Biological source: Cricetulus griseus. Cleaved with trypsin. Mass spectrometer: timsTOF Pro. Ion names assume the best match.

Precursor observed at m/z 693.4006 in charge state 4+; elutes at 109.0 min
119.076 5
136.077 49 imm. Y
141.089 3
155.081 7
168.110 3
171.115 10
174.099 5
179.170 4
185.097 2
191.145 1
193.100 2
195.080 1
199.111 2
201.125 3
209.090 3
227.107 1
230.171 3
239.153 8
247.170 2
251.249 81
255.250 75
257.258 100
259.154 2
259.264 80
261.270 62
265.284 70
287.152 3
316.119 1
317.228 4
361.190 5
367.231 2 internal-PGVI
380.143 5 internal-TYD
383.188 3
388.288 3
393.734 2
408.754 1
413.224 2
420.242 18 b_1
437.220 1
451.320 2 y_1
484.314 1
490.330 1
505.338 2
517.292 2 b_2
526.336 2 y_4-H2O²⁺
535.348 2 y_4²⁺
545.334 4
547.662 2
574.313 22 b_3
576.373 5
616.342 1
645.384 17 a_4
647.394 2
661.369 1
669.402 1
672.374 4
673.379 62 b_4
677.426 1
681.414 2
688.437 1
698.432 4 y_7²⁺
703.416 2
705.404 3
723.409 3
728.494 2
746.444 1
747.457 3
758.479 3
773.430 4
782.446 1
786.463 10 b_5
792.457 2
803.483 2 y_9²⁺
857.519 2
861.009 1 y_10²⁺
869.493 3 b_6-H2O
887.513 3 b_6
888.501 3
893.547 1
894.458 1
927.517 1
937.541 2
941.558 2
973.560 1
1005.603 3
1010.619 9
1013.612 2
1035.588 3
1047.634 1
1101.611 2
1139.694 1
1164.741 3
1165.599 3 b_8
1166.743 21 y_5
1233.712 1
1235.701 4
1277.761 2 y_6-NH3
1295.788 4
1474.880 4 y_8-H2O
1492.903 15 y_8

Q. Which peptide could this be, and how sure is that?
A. [TMTpro]-DPGVITYDLPTQPGEK[TMTpro]K[TMTpro]
Estimated confidence: 0.99

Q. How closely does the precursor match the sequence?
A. The theoretical value, m/z 693.4006, yields a relative error of 0.0 ppm.

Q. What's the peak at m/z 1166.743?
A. The peak at m/z 1166.743 belongs to y_5, i.e. the last 5 residues (PGEKK), charge 1+.

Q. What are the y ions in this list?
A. y1, y4, y5, y7, y8, y9 and y10.

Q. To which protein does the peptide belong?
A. U6 snRNA-associated Sm-like protein LSm2 (H671_1g2778, A0A061IM03), residues 498 to 514 (not unique: other genes encoding it, 2).